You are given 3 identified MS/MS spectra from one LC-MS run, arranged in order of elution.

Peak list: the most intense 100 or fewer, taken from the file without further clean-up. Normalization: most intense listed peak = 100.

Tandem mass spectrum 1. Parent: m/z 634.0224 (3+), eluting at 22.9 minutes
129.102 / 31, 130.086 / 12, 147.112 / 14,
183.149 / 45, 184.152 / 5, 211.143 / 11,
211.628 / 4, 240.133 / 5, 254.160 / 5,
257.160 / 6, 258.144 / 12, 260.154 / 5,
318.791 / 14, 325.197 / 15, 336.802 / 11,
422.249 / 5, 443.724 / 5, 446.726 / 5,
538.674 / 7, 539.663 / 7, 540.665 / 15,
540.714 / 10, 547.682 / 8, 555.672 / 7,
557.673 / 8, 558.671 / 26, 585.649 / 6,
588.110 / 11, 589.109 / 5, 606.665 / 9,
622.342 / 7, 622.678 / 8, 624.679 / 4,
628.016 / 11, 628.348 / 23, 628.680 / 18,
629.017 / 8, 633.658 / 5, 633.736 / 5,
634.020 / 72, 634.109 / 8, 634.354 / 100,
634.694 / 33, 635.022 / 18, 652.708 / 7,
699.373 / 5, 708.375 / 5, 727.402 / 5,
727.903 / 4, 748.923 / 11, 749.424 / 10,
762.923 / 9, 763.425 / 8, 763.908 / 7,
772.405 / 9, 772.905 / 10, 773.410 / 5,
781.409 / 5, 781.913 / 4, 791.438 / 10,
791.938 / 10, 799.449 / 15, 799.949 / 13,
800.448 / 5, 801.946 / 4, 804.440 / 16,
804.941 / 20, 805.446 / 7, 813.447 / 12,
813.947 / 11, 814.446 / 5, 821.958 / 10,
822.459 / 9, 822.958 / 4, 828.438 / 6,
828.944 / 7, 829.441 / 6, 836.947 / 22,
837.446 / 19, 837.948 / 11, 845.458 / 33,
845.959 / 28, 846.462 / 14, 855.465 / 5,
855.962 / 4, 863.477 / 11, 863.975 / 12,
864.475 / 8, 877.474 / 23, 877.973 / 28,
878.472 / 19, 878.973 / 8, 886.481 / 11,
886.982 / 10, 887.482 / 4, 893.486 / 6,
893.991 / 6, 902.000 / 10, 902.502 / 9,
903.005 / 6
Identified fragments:
| m/z | ion |
|---|---|
| 147.112 | y_1 +K |
| 801.946 | y_16^2 |
| 845.458 | y_17^2 +S |
| 902.000 | y_18^2 +I |
| 211.143 | b_2 +PI |
| 727.402 | b_15^2 |
| 762.923 | b_16^2 +A |
| 813.447 | b_17^2 +T |
| 877.474 | b_18^2 +Q |
| 129.102 | y_1-H2O |
| 130.086 | y_1-NH3 |
| 257.160 | y_2-H2O |
| 258.144 | y_2-NH3 |
| 836.947 | y_17-NH3^2 |
| 893.486 | y_18-NH3^2 |
| 804.440 | b_17-H2O^2 |
| 183.149 | a_2 |
| 628.016 | precursor-H2O^3 |
| 628.348 | precursor-NH3^3 |
| 634.020 | precursor^3 |
| 325.197 | int(ARP) |
| 184.152 | a_2 M+1 |
| 628.680 | precursor-NH3^3 M+1 |
| 629.017 | precursor-NH3^3 M+2 |
| 634.354 | precursor^3 M+1 |
| 634.694 | precursor^3 M+2 |
| 727.903 | b_15^2 M+1 |
| 763.425 | b_16^2 M+1 |
| 804.941 | b_17-H2O^2 M+1 |
| 805.446 | b_17-H2O^2 M+2 |
| 813.947 | b_17^2 M+1 |
| 814.446 | b_17^2 M+2 |
| 837.446 | y_17-NH3^2 M+1 |
| 837.948 | y_17-NH3^2 M+2 |
| 845.959 | y_17^2 M+1 |
| 846.462 | y_17^2 M+2 |
| 877.973 | b_18^2 M+1 |
| 878.472 | b_18^2 M+2 |
| 878.973 | b_18^2 M+3 |
| 893.991 | y_18-NH3^2 M+1 |
| 902.502 | y_18^2 M+1 |
| 903.005 | y_18^2 M+2 |
Best hit: PISGGGYRARPAKAAATQK [90%]

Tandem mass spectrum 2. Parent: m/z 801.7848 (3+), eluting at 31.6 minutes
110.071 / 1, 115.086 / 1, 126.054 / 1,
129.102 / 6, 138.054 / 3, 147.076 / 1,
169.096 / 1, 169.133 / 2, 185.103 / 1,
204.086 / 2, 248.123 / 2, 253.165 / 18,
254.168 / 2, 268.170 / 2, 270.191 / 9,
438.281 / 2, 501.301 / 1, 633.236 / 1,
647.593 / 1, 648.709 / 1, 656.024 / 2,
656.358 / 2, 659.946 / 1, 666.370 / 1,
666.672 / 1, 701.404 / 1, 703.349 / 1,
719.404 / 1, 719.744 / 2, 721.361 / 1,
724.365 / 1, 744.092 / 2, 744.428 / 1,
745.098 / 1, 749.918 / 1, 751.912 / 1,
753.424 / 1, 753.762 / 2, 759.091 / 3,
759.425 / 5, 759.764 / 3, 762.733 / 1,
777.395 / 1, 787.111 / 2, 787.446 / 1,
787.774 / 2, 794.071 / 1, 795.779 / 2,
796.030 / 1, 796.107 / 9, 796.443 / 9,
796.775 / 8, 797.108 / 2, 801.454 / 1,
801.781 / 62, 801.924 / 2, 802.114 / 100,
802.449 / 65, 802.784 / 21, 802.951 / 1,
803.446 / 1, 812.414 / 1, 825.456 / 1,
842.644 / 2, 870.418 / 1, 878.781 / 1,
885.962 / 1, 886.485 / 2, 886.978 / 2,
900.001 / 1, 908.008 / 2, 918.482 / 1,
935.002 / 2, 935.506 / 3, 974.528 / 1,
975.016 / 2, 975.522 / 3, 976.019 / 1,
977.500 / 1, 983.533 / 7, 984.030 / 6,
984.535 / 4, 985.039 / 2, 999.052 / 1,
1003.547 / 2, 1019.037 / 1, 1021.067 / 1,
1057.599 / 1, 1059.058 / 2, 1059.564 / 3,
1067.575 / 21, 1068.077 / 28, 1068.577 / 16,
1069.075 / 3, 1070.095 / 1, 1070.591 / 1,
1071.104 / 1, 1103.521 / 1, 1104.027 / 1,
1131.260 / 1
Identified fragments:
| m/z | ion |
|---|---|
| 147.076 | y_1 +Q |
| 248.123 | y_2 +T |
| 886.485 | y_18^2 |
| 935.002 | y_19^2 +P |
| 983.533 | y_20^2 +P |
| 1067.575 | y_22^2 +PA |
| 270.191 | b_2 +LR |
| 438.281 | b_4 +PA |
| 268.170 | b_5^2 +P |
| 908.008 | b_18^2 |
| 974.528 | y_20-H2O^2 |
| 975.016 | y_20-NH3^2 |
| 1059.058 | y_22-NH3^2 |
| 253.165 | b_2-NH3 |
| 999.052 | b_20-NH3^2 |
| 1070.095 | b_22-NH3^2 |
| 795.779 | precursor-H2O^3 |
| 796.107 | precursor-NH3^3 |
| 801.781 | precursor^3 |
| 169.096 | int(PA) |
| 254.168 | b_2-NH3 M+1 |
| 796.443 | precursor-NH3^3 M+1 |
| 796.775 | precursor-NH3^3 M+2 |
| 797.108 | precursor-NH3^3 M+3 |
| 802.114 | precursor^3 M+1 |
| 802.449 | precursor^3 M+2 |
| 802.784 | precursor^3 M+3 |
| 935.506 | y_19^2 M+1 |
| 975.522 | y_20-NH3^2 M+1 |
| 976.019 | y_20-NH3^2 M+2 |
| 984.030 | y_20^2 M+1 |
| 984.535 | y_20^2 M+2 |
| 985.039 | y_20^2 M+3 |
| 1059.564 | y_22-NH3^2 M+1 |
| 1068.077 | y_22^2 M+1 |
| 1068.577 | y_22^2 M+2 |
| 1069.075 | y_22^2 M+3 |
| 1070.591 | b_22-NH3^2 M+1 |
Best hit: LRPAPPPISGGGYRARPAKAAATQ [90%]

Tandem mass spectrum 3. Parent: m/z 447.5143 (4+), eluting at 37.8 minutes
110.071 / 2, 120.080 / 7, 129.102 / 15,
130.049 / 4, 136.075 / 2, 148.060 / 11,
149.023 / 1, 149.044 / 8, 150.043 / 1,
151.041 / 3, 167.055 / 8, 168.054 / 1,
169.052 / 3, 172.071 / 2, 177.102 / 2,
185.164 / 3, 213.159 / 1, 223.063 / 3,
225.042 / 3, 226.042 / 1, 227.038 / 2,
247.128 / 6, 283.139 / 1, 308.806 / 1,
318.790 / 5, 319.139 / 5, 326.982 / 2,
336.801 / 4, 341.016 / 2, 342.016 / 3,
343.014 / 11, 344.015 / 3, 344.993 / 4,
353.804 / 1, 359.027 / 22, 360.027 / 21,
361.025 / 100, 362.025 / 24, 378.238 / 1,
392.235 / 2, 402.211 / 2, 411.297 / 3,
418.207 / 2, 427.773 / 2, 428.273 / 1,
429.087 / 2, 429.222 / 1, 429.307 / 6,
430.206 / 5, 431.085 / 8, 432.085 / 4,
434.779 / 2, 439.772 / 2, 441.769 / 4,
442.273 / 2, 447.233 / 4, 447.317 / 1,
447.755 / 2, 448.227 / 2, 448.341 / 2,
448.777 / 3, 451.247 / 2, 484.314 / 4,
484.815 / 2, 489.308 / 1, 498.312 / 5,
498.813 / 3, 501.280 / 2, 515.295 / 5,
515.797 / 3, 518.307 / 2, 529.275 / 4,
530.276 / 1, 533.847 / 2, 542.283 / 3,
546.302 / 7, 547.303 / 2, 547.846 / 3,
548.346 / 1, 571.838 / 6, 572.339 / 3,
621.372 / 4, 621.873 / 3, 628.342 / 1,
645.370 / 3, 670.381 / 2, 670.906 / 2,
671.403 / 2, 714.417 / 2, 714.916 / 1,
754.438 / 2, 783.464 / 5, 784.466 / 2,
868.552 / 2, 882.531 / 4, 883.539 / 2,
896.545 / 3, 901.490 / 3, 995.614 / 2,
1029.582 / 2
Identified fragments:
| m/z | ion |
|---|---|
| 148.060 | y_1 +E |
| 247.128 | y_2 +V |
| 901.490 | y_8 |
| 451.247 | y_8^2 |
| 1029.582 | y_9 +K |
| 515.295 | y_9^2 |
| 571.838 | y_10^2 +L |
| 621.372 | y_11^2 +V |
| 670.906 | y_12^2 +V |
| 546.302 | b_5 |
| 645.370 | b_6 +V |
| 714.417 | b_13^2 |
| 130.049 | y_1-H2O |
| 283.139 | b_3-NH3 |
| 429.222 | b_4-H2O |
| 430.206 | b_4-NH3 |
| 529.275 | b_5-NH3 |
| 628.342 | b_6-NH3 |
| 518.307 | a_5 |
| 319.139 | int(NGF) |
| 418.207 | int(NGFV) |
| 120.080 | Imm-F |
| 515.797 | y_9^2 M+1 |
| 530.276 | b_5-NH3 M+1 |
| 547.303 | b_5 M+1 |
| 572.339 | y_10^2 M+1 |
| 621.873 | y_11^2 M+1 |
| 671.403 | y_12^2 M+1 |
| 714.916 | b_13^2 M+1 |
Best hit: KNGFVVLKGRPCKIVE [99%]

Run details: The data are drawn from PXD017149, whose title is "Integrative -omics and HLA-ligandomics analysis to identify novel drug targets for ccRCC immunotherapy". Species sampled: Homo sapiens. Recorded for this sample: material: tumor tissue; clinical group: clear cell renal cell carcinoma; extract: HLA class II peptides (Tü39 and L243 immunoprecipitation). Keep in mind that nobody digested this sample with a protease before measuring it. Which instrument and fragmentation? LTQ Orbitrap and HCD.